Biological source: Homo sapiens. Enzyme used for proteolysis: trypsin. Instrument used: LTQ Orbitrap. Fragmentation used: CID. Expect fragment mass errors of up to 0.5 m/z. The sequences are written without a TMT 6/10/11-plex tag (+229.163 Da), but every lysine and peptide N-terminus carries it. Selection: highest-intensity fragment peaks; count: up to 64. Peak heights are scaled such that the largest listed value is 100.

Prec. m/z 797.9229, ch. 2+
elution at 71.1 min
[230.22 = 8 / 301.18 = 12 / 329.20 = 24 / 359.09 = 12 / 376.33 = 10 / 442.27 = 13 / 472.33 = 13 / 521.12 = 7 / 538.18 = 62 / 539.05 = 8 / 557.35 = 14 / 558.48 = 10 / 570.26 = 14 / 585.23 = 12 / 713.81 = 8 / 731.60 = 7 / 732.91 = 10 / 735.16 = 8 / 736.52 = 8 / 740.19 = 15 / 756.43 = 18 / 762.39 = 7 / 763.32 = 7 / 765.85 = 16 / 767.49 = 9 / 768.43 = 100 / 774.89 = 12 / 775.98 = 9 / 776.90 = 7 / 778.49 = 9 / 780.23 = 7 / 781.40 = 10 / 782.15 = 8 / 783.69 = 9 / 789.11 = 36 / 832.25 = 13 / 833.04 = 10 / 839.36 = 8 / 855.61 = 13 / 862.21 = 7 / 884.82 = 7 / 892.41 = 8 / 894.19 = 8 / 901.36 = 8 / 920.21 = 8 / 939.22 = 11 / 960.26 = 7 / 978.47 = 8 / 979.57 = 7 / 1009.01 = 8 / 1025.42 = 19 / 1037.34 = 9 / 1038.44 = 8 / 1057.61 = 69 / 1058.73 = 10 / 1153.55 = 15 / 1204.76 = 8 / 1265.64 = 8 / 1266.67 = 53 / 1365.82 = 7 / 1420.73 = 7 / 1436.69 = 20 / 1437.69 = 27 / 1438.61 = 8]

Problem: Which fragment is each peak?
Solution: {"a1": 301.18, "b1": 329.20, "b2": 442.27, "y4-NH3": 521.12, "y4": 538.18, "y4 M+1": 539.05, "b3": 570.26, "y6": 740.19, "b4": 756.43, "precursor-H2O²⁺": 789.11, "y7": 839.36, "b5": 855.61, "y8": 1025.42, "b7": 1057.61, "b7 M+1": 1058.73, "y9": 1153.55, "b8": 1204.76, "y10": 1266.67, "b10": 1420.73}

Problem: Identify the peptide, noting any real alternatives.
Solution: VIQWVSDFSER
Assignment confidence: high

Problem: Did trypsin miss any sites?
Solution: It has none.

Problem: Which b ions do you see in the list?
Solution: b1, b2, b3, b4, b5, b7, b8 and b10.

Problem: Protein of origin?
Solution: Cytoplasmic dynein 1 heavy chain 1 (DYNC1H1, Q14204), residues 4475 to 4485.